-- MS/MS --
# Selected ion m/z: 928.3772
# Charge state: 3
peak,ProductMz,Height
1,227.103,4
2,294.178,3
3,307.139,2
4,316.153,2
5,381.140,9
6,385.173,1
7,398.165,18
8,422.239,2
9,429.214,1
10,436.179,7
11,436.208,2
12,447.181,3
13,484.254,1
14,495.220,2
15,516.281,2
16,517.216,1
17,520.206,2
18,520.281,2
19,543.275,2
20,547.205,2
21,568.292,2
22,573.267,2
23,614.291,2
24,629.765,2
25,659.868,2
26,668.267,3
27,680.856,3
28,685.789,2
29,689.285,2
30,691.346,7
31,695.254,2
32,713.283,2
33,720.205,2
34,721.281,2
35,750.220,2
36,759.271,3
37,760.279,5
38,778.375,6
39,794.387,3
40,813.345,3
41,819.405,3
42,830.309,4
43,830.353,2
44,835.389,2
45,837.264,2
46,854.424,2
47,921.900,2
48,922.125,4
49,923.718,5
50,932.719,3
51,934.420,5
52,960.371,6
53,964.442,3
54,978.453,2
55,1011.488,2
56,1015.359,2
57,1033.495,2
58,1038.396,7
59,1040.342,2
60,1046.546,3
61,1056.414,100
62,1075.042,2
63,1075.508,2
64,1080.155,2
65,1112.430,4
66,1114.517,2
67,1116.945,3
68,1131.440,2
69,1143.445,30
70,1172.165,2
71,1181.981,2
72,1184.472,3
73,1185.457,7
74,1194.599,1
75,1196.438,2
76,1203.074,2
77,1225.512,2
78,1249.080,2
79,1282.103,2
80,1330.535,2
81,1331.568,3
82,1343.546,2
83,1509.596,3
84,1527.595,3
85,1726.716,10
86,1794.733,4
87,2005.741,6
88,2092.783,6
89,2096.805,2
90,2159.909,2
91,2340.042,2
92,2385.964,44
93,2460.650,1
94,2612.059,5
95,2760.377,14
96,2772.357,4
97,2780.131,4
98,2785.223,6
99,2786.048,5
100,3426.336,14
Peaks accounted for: 1056.414 -> y(8), 2385.964 -> y(21), 1143.445 -> y(9), 398.165 -> b(4), 381.140 -> b(4)-NH3, 1038.396 -> y(8)-H2O, 691.346 -> b(7), 436.179 -> y(3), 778.375 -> b(8), 2005.741 -> y(17), 2092.783 -> y(18), 2612.059 -> y(23), 830.309 -> y(6), 227.103 -> internal-PE, 964.442 -> b(10), 1184.472 -> y(21)-H2O²⁺, 1527.595 -> b(15), 759.271 -> y(5), 1509.596 -> b(15)-H2O, 835.389 -> b(9), 495.220 -> b(5), 520.281 -> internal-PEPPV, 520.206 -> y(8)-NH3²⁺, 721.281 -> y(12)-NH3²⁺, 307.139 -> y(2), 316.153 -> internal-N[Deamidated]SL, 1343.546 -> y(11), 385.173 -> internal-SPEA
Putative IDs:
1. GNPEPPVSGEMDDN[Deamidated]SLSPEAC[Carbamidomethyl]YEC[Carbamidomethyl]K	90%
Elemental formula: C113H171N29O47S3 | Matched intensity: 57% | Bond coverage: 15 of 24 | From protein: Fibrillin-1 (FBN1, P35555) | Location: 2695-2719 | Organism: Homo sapiens

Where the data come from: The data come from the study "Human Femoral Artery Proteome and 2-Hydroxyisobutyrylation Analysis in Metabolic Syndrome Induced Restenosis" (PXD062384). The sample under study is from Homo sapiens. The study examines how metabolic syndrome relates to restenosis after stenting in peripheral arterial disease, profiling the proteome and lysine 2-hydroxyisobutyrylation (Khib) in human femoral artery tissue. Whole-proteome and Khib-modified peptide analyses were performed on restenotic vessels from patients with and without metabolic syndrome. Digestion of the proteins employed trypsin. Analysis was carried out on timsTOF Pro. Processing: isotope clusters collapsed and converted to charge 1; other peaks left as measured.